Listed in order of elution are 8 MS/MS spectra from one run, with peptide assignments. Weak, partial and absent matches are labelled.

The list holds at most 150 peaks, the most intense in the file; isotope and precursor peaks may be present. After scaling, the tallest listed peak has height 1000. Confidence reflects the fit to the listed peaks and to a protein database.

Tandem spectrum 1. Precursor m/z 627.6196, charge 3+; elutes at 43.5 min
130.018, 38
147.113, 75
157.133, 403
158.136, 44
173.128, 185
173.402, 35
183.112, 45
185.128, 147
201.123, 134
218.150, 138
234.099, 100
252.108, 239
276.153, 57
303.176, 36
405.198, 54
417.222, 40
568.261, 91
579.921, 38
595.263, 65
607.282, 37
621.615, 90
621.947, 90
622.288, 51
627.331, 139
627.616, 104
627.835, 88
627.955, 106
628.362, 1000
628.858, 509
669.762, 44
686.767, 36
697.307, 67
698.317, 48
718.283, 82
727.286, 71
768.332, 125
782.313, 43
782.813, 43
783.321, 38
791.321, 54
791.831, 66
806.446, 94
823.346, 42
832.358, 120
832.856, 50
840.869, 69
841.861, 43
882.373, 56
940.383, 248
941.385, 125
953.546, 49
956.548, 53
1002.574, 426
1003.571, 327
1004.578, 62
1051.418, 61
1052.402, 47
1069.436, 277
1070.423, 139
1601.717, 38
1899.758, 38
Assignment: VTVKDTESGSETVYEAK + a calcium ion in place of two protons (+37.947 Da) (site open), 0.40
Assignments:
147.113 → y1
218.150 → y2
727.286 → y13++
840.869 → y15++
201.123 → b2
832.358 → b15++
718.283 → y13-H2O++
183.112 → b2-H2O
823.346 → b15-H2O++
173.128 → a2
621.615 → precursor-H2O+++
627.616 → precursor+++
621.947 → precursor-H2O+++ M+1
627.955 → precursor+++ M+1
832.856 → b15++ M+1

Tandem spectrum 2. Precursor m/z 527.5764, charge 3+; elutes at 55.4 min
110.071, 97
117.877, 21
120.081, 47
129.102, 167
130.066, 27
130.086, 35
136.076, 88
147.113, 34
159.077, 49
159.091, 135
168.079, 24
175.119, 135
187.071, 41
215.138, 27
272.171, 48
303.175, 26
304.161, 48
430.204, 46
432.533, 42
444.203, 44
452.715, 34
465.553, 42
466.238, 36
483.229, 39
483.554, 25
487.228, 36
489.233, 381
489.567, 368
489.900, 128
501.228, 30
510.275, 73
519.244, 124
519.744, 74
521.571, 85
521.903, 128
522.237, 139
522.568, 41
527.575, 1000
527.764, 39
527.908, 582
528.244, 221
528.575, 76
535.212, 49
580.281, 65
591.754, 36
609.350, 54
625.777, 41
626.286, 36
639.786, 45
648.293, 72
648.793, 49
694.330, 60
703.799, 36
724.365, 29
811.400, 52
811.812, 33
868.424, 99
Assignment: DAVLLHAENNYQR and a calcium ion in place of two protons (+37.947 Da), position not fixed by the fragments, 0.90
Assignments:
175.119 → y1
303.175 → y2
466.238 → y3
580.281 → y4
694.330 → y5
535.212 → y8++
591.754 → y9++
648.293 → y10++
432.533 → y10+++
465.553 → y11+++
489.233 → y12+++
187.071 → b2
444.203 → b8++
501.228 → b9++
639.786 → b11++
703.799 → b12++
159.077 → a2
521.571 → precursor-H2O+++
521.903 → precursor-NH3+++
527.575 → precursor+++
110.071 → immonium H
136.076 → immonium Y
489.567 → y12+++ M+1
489.900 → y12+++ M+2
522.237 → precursor-NH3+++ M+1
522.568 → precursor-NH3+++ M+2
527.908 → precursor+++ M+1
528.244 → precursor+++ M+2
528.575 → precursor+++ M+3
648.793 → y10++ M+1

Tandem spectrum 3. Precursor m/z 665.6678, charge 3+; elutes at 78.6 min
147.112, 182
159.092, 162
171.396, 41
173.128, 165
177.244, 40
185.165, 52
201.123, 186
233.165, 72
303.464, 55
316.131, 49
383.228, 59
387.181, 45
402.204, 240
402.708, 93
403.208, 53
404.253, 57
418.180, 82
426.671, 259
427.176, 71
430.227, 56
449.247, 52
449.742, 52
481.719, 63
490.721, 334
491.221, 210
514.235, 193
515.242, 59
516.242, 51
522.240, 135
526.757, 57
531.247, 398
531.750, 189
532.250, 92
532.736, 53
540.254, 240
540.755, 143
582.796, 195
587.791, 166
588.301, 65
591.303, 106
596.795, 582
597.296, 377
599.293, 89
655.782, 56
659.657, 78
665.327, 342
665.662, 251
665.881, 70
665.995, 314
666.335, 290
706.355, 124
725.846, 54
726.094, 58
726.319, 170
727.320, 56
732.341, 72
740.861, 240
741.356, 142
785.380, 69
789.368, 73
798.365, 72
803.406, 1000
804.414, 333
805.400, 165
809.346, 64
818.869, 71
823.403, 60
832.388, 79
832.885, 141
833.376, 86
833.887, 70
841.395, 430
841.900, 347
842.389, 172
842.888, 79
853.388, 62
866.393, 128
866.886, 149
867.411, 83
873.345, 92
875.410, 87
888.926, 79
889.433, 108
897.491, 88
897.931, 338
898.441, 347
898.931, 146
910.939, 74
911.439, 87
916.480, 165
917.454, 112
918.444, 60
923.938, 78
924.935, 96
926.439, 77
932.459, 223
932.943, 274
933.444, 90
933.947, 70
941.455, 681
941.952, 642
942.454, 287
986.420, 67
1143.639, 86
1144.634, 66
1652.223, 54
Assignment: ISISNPSDKVLPGMNASVK with a calcium ion in place of two protons (+37.947 Da) (unlocalised), 0.90
Assignments:
147.112 → y1
404.253 → y4
706.355 → y7
803.406 → y8
402.204 → y8++
916.480 → y9
1143.639 → y11
740.861 → y14++
841.395 → y16++
897.931 → y17++
941.455 → y18++
201.123 → b2
490.721 → b9++
540.254 → b10++
596.795 → b11++
875.410 → b17++
924.935 → b18++
785.380 → y8-H2O
449.742 → y9-H2O++
732.341 → y14-NH3++
789.368 → y15-NH3++
832.388 → y16-H2O++
832.885 → y16-NH3++
888.926 → y17-H2O++
889.433 → y17-NH3++
932.459 → y18-H2O++
932.943 → y18-NH3++
383.228 → b4-H2O
481.719 → b9-H2O++
531.247 → b10-H2O++
587.791 → b11-H2O++
866.393 → b17-H2O++
866.886 → b17-NH3++
173.128 → a2
659.657 → precursor-H2O+++
665.662 → precursor+++
402.708 → y8++ M+1
403.208 → y8++ M+2
491.221 → b9++ M+1
531.750 → b10-H2O++ M+1
532.250 → b10-H2O++ M+2
540.755 → b10++ M+1
597.296 → b11++ M+1
665.995 → precursor+++ M+1
666.335 → precursor+++ M+2
741.356 → y14++ M+1
804.414 → y8 M+1
841.900 → y16++ M+1
898.441 → y17++ M+1
933.444 → y18-NH3++ M+1
933.947 → y18-NH3++ M+2
941.952 → y18++ M+1
942.454 → y18++ M+2
1144.634 → y11 M+1

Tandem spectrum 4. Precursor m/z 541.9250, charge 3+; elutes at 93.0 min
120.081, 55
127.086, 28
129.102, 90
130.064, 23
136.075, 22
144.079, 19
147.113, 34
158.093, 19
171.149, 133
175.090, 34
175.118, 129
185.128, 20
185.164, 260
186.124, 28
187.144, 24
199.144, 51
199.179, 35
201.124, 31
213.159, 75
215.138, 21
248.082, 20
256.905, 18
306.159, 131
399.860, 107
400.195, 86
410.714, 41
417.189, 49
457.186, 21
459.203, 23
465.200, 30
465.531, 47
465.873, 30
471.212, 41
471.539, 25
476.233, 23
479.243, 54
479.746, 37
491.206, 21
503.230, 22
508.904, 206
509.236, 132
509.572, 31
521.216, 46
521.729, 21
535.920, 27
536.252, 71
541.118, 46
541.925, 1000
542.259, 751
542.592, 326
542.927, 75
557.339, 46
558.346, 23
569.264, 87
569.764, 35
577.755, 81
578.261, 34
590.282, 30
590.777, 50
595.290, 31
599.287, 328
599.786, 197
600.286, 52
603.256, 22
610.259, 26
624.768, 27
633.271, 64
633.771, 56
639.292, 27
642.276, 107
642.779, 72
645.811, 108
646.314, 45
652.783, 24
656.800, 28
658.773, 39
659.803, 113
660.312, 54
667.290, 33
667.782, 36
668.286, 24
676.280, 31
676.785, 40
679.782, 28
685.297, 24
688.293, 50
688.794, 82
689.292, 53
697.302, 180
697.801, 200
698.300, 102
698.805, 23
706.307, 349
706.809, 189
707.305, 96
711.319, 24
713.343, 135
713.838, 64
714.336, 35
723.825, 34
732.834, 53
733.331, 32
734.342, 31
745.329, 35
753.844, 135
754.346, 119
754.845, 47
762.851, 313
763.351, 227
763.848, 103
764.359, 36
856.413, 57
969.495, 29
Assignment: no peptide assigned

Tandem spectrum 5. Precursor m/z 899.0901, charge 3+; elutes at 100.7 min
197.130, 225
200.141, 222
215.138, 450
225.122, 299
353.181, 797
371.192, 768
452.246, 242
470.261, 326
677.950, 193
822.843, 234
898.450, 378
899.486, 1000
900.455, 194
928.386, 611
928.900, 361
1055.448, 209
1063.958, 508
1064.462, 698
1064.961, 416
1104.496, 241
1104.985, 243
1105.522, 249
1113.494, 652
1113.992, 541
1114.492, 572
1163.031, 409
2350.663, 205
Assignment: EIQVVSALPDDFTDNSQGSAIHVSK plus a calcium ion in place of two protons (+37.947 Da), site not determined, 0.40
Assignments:
928.386 → y17++
1063.958 → y20++
1113.494 → y21++
1163.031 → y22++
371.192 → b3
470.261 → b4
1055.448 → y20-NH3++
1104.496 → y21-H2O++
225.122 → b2-H2O
353.181 → b3-H2O
452.246 → b4-H2O
215.138 → a2
1064.462 → y20++ M+1
1064.961 → y20++ M+2
1113.992 → y21++ M+1
1114.492 → y21++ M+2

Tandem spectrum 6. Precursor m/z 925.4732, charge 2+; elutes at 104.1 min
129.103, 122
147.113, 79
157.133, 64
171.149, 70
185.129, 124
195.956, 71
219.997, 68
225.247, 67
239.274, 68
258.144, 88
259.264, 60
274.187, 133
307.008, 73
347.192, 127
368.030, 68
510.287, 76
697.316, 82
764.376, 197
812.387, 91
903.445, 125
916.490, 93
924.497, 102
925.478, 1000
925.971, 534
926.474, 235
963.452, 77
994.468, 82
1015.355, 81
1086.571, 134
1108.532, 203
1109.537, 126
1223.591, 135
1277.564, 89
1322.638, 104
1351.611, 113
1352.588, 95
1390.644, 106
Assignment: LAETLVDPETGEILAEK plus a sodium ion in place of a proton (+21.982 Da), site not determined, 0.90
Assignments:
147.113 → y1
347.192 → y3
1086.571 → y10
1223.591 → y11
1322.638 → y12
185.129 → b2
764.376 → b7
1277.564 → b12
1390.644 → b13
129.103 → y1-H2O
258.144 → y2-H2O
510.287 → b5-H2O
157.133 → a2
925.478 → precursor++

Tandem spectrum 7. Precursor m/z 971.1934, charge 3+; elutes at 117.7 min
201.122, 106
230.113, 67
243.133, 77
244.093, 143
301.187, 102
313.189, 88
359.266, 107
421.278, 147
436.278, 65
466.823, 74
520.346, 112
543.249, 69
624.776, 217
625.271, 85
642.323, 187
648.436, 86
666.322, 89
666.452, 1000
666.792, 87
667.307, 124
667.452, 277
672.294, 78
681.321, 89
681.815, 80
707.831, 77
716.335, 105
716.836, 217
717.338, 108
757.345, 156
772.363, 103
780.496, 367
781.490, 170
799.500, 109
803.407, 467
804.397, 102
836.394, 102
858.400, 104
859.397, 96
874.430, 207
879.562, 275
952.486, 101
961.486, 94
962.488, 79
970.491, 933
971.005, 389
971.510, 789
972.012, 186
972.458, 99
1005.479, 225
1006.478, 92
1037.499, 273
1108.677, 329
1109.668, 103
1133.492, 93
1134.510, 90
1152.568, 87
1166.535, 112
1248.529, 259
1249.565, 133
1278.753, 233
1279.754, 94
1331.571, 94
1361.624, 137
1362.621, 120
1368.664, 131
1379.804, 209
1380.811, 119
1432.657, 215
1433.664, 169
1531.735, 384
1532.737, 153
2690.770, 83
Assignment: DREAAVDTFQDLAVTGLTQVNPPLLVK at M+1, 0.99
Formula: C129H212N34O42
Intensity explained: 53%
Bonds covered: 16 of 26
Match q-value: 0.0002
Assignments:
359.266 → y3
666.452 → y6
780.496 → y7
879.562 → y8
1108.677 → y10
1278.753 → y12
1379.804 → y13
543.249 → b5
642.323 → b6
757.345 → b7
858.400 → b8
1005.479 → b9
1248.529 → b11
624.776 → b11++
1361.624 → b12
681.321 → b12++
1432.657 → b13
716.836 → b13++
1531.735 → b14
952.486 → b18++
707.831 → b13-H2O++
836.394 → b16-H2O++
201.122 → internal VT
230.113 → internal TQ
244.093 → internal QD
421.278 → internal PPLL
520.346 → internal PPLLV
667.452 → y6 M+1
717.338 → b13++ M+1
859.397 → b8 M+1
1006.478 → b9 M+1
1279.754 → y12 M+1
1362.621 → b12 M+1
1380.811 → y13 M+1
1433.664 → b13 M+1
1532.737 → b14 M+1

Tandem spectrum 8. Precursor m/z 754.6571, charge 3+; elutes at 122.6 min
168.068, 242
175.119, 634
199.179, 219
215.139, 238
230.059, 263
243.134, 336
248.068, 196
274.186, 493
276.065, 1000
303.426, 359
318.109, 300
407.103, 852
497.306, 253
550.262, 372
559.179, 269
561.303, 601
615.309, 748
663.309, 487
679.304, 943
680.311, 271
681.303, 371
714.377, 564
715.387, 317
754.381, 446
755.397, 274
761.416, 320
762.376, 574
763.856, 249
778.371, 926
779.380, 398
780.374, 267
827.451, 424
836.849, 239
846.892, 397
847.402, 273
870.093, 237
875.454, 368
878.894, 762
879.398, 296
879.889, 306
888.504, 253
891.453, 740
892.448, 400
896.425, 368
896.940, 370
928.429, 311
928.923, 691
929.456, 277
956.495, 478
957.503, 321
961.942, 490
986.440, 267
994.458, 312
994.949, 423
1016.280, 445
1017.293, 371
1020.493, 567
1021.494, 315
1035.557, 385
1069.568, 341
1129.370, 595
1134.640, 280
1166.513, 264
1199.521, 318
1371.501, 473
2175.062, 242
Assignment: C[Carbamidomethyl]DMVDDEELLELVEM[Oxidation]EVR + a sodium ion in place of a proton (+21.982 Da) (site open), 0.90
Assignments:
175.119 → y1
274.186 → y2
550.262 → y4
679.304 → y5
778.371 → y6
891.453 → y7
1020.493 → y8
878.894 → y14++
928.429 → y15++
276.065 → b2
407.103 → b3
1016.280 → b8
1129.370 → b9
1371.501 → b11
615.309 → y5-CH4SO
714.377 → y6-CH4SO
956.495 → y8-CH4SO
846.892 → y14-CH4SO++
896.425 → y15-CH4SO++
248.068 → a2
680.311 → y5 M+1
715.387 → y6-CH4SO M+1
779.380 → y6 M+1
879.398 → y14++ M+1
957.503 → y8-CH4SO M+1
1021.494 → y8 M+1

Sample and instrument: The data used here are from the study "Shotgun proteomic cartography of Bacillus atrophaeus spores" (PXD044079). Sample from Bacillus atrophaeus ATCC 9372. The sample: strain: ATCC 9372; material: spores; extract: SDS-PAGE single band, trypsin digest. Digested with trypsin. Which instrument? Q Exactive HF.